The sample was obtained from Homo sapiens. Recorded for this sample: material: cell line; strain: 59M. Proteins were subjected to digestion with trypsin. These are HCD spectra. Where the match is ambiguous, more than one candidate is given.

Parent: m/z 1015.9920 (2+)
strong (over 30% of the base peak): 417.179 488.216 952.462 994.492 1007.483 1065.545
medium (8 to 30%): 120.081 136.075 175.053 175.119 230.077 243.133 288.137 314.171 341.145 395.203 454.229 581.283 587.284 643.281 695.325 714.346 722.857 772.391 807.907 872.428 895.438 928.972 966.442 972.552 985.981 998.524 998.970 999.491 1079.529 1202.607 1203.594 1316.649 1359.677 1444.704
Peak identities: {"175.119": "y1", "395.203": "y3", "581.283": "y4", "695.325": "y5", "895.438": "y7", "952.462": "y8", "1065.545": "y9", "1202.607": "y10", "1316.649": "y11", "1444.704": "y12", "722.857": "y12++", "772.391": "y13++", "807.907": "y14++", "872.428": "y15++", "928.972": "y16++", "175.053": "b1", "288.137": "b2", "417.179": "b3", "488.216": "b4", "587.284": "b5", "966.442": "b8", "1079.529": "b9", "714.346": "y12-NH3++", "1007.483": "precursor-NH3++", "243.133": "int IE", "314.171": "int IEA", "136.075": "Imm-Y"}
Top candidate: [Carbamyl]-MIEAVQNHIGSLNWGYR [confident]
Theoretical neutral mass: 2029.9792 Da
From protein: Thioredoxin reductase 1, cytoplasmic (TXNRD1, Q16881)
Residues: 251-267
Organism: Homo sapiens
Precursor neutral mass: 2029.969 Da